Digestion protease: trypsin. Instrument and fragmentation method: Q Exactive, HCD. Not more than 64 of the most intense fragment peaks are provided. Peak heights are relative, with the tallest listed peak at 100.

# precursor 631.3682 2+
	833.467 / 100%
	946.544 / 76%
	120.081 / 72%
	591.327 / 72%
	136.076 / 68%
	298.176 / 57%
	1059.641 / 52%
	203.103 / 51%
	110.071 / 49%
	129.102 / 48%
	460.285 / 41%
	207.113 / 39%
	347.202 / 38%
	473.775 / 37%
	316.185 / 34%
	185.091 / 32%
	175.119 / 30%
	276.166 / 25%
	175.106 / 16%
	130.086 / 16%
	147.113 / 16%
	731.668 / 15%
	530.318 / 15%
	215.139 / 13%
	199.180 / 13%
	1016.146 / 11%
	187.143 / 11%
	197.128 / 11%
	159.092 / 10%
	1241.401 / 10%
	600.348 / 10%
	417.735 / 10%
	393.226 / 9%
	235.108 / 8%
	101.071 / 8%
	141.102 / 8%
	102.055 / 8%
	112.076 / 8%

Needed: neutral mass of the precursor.
1260.722 Da, found by subtracting 1.00728 from the m/z and multiplying the difference by 2.

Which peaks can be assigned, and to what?
175.12	y(1)
276.17	y(2)
347.20	y(3)
460.29	y(4)
591.33	y(5)
833.47	y(6)
946.54	y(7)
473.78	y(7)²⁺
1059.64	y(8)
530.32	y(8)²⁺
203.10	b(2)
316.19	b(3)
185.09	b(2)-H2O
298.18	b(3)-H2O
175.11	a(2)
187.14	internal TL-CO
197.13	internal TL-H2O
215.14	internal TL
600.35	internal LLK(+114.04)M

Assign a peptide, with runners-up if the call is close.
TTLLK(+114.04)MLATR
ID confidence: 0.99
Close rivals: none found

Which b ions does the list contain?
b2 and b3.

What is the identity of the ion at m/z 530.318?
m/z 530.318: y(8)²⁺, the last 8 residues (LLKMLATR), charge 2+.

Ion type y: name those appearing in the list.
y1, y2, y3, y4, y5, y6, y7 and y8.